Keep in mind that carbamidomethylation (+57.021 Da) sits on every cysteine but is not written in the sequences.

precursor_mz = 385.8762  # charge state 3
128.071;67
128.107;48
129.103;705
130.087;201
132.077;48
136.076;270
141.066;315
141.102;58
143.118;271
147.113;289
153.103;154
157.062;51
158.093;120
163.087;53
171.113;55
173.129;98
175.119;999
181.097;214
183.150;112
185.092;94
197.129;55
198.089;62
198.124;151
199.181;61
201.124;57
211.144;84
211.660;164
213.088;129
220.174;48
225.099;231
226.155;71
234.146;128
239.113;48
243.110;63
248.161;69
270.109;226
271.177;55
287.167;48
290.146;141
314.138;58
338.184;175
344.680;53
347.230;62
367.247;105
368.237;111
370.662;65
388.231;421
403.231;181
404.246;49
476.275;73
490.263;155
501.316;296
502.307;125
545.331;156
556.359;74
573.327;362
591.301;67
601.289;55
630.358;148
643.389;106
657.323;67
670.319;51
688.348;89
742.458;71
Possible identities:
#1 LSHISQSIDR (confidence 99%)
PTMs: none
Chemical formula: C48H82N16O17
Calculated mass: 1154.6044 Da
Neutral mass: 1154.607 Da
Residues the ladder does not order: L1-S2, I4-Q6
Explained peaks:
mz,ion
175.119,y1+
290.146,y2+
403.231,y3+
490.263,y4+
201.124,b2+
338.184,b3+
158.093,y1-NH3+
601.289,y5-NH3+
173.129,a2+

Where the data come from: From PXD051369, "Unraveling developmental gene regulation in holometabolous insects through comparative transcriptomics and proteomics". In terms of species, the sample is from Bombyx mori. Experimental condition: material: whole animal; time: pupa, day 3 post-pupation; stage: pupa. The protease used was trypsin. The instrument was Orbitrap Exploris 480, and the fragmentation method was HCD.